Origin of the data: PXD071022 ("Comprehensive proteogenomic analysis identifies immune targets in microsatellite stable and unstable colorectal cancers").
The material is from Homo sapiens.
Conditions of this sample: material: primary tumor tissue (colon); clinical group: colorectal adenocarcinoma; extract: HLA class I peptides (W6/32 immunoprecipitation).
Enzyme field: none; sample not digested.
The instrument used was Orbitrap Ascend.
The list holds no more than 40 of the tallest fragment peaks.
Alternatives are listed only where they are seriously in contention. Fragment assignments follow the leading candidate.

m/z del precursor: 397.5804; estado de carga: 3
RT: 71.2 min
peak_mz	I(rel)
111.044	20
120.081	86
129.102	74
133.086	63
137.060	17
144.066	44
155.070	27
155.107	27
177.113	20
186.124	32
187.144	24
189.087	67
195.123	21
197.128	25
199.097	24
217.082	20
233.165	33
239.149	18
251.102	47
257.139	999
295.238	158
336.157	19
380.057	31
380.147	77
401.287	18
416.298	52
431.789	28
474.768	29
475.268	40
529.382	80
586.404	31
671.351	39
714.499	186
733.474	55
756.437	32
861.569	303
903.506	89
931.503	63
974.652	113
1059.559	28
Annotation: 416.298: y3 +IRK | 529.382: y4 +I | 714.499: y6 +GK | 861.569: y7 +F | 974.652: y8 +I | 217.082: b2 +DT | 129.102: y1-H2O | 189.087: a2 | 120.081: immonium F
ID: DTIFGKIIRK
ID confidence: 0.99
Modifications: none | Formula: C55H95N15O14 | Theoretical neutral mass: 1189.7183 Da | Precursor error: +0.9 ppm | Intensity explained: 31% | Cleavages seen: 5 of 9 | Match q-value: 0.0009 | Protein's organism: Homo sapiens | Measured neutral mass: 1189.719 Da | Stretches of unproven order: D1-T2, G5-K6, I8-K10